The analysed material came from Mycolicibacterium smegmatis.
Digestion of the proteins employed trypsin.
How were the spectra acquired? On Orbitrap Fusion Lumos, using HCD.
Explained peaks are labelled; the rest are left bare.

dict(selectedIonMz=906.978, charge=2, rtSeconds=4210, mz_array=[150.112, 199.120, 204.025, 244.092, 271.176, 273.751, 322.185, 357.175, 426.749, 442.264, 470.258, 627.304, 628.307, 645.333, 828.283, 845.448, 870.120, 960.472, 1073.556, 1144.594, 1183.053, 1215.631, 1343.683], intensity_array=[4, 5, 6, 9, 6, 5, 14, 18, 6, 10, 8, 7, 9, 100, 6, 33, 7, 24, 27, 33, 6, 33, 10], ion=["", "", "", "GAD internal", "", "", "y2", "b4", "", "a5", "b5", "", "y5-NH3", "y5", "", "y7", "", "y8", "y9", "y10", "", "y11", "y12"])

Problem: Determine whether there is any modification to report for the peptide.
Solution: Modifications to report: none.

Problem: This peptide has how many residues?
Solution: A total of 17 residues.

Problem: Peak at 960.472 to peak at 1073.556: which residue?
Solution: That is a gap of 113.084, so it matches leucine or isoleucine (L/I) (residue mass 113.084).

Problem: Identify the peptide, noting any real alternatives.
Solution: LGADLQAALDSLPPEFR - 0.99

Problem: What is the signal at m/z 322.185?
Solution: The ion observed at m/z 322.185 is y2. It represents the last 2 residues (FR), charge 1+.